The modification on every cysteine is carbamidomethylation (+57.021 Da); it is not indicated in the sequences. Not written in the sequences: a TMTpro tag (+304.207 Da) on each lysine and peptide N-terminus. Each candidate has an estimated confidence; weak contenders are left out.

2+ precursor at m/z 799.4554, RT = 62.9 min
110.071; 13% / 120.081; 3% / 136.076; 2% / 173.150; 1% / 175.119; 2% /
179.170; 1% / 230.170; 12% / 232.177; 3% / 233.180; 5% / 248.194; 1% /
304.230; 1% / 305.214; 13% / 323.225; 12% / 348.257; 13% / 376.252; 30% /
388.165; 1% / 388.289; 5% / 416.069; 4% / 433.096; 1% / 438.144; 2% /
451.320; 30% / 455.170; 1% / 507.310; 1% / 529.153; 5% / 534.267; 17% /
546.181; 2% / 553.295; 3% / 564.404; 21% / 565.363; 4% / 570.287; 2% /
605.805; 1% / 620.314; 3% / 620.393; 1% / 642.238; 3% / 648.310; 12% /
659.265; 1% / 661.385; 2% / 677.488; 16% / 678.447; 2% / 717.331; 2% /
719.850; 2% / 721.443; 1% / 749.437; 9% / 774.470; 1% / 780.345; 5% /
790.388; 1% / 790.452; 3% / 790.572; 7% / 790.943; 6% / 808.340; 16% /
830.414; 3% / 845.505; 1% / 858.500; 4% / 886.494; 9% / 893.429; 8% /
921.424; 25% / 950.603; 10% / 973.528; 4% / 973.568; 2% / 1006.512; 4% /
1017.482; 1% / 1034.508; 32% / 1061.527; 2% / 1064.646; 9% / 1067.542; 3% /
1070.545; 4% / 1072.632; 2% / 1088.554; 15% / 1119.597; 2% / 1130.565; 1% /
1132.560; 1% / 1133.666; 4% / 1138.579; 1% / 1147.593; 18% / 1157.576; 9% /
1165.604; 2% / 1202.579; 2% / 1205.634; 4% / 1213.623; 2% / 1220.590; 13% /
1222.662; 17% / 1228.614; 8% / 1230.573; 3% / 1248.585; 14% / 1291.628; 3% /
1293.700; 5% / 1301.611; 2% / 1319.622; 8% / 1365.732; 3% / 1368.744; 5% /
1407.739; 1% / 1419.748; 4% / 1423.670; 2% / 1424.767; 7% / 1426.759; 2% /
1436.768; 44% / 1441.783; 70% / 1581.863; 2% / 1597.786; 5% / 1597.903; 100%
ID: S[Dehydrated]CNCLLLK
Chance of being right: 90%
Formula: C57[13C]14H122N14[15N]4O18S2
Share of listed intensity explained: 45%
Measured neutral mass: 1596.896 Da
Peak assignments: 1597.90 [p]; 1034.51 [b6]; 451.32 [y1]; 921.42 [b5]; 564.40 [y2]; 1147.59 [b7]; 534.27 [b2]; 808.34 [b4]; 677.49 [y3]; 305.21 [intact tag]; 648.31 [b3]; 950.60 [y5]; 1064.65 [y6]; 893.43 [a5]; 790.57 [y4]; 790.94 [p-NH3(2+)]; 780.35 [a4]; 1006.51 [a6]; 620.31 [a3]; 790.45 [p-H2O(2+)]; 1119.60 [a7]; 388.17 [int NCL]; 1017.48 [b6-NH3]; 1130.57 [b7-NH3]

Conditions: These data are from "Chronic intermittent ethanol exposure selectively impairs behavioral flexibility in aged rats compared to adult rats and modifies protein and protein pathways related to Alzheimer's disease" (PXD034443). Sample organism: Rattus norvegicus. Recorded for this sample: material: hippocampus; time: young adult (8 weeks old at start); tmt mix: ethanol gavage and water gavage rats; fraction: 14. Digestion protease: trypsin. Instrument for these spectra: Q Exactive HF.